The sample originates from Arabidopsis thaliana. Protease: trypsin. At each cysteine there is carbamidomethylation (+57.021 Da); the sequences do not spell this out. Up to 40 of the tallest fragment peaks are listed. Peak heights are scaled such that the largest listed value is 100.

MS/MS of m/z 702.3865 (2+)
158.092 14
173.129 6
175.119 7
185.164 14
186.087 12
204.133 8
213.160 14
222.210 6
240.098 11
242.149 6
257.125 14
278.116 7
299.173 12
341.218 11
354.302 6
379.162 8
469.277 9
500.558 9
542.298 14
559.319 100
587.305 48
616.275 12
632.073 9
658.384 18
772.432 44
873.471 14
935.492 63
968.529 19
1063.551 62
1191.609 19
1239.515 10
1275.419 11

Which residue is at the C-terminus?
Arginine, symbol R.

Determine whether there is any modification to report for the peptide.
No, nothing to report.

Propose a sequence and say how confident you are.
{"VLQQYNVPISSR": "confident, 99%"}

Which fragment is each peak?
559.319 is y5, 935.492 is y8, 1063.551 is y9, 587.305 is y10-H2O++, 772.432 is y7, 1191.609 is y10, 658.384 is y6, 257.125 is internal-QQ, 185.164 is a2, 213.160 is b2, 158.092 is y1-NH3, 341.218 is b3, 469.277 is b4, 278.116 is internal-YN, 175.119 is y1, 242.149 is internal-LQ

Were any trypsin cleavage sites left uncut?
Count: 0.